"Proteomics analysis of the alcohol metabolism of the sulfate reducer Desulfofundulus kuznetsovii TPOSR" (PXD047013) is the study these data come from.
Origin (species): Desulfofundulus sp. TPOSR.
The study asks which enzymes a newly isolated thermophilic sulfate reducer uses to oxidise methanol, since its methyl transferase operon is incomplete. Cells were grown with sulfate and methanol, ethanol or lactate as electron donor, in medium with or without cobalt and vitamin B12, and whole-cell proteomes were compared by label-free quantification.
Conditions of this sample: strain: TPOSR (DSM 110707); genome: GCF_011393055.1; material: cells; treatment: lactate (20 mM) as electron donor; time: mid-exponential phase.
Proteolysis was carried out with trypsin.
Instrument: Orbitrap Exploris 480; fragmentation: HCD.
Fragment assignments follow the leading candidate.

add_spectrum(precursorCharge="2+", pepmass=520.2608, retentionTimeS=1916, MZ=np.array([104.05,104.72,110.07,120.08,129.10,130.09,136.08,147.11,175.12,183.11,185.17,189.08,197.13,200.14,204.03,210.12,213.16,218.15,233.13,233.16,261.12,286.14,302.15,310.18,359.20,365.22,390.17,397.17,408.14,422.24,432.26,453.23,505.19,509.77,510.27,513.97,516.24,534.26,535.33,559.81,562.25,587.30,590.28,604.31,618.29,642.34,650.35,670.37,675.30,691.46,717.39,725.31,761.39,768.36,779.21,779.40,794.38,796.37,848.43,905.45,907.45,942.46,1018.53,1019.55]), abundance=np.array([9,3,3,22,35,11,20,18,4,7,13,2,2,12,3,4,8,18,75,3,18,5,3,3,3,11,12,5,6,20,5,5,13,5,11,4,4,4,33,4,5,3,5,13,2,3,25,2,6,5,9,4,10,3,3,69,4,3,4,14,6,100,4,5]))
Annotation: {"147.11": "y1+ +K", "218.15": "y2+ +A", "365.22": "y3+ +F", "535.33": "y5+ +LG", "650.35": "y6+ +D", "779.40": "y7+ +E", "942.46": "y8+ +Y", "261.12": "b2+ +PY", "390.17": "b3+ +E", "505.19": "b4+ +D", "618.29": "b5+ +L", "675.30": "b6+ +G", "129.10": "y1-H2O+", "130.09": "y1-NH3+", "200.14": "y2-H2O+", "761.39": "y7-H2O+", "233.13": "a2+", "590.28": "a5+", "286.14": "int(DLG)", "408.14": "int(YED)", "120.08": "Imm-F", "136.08": "Imm-Y"}
Top candidate: PYEDLGFAK
Match confidence: confident
Modified residues: none; Calculated monoisotopic mass: 1038.5022 Da; Backbone bonds with an ion: 8 of 8; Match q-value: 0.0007; From protein: PurE domain-containing protein (SAMN02745219_01154, A0A1M6E987); Precursor neutral mass: 1038.507 Da; Peptide ends: one end was not made by the enzyme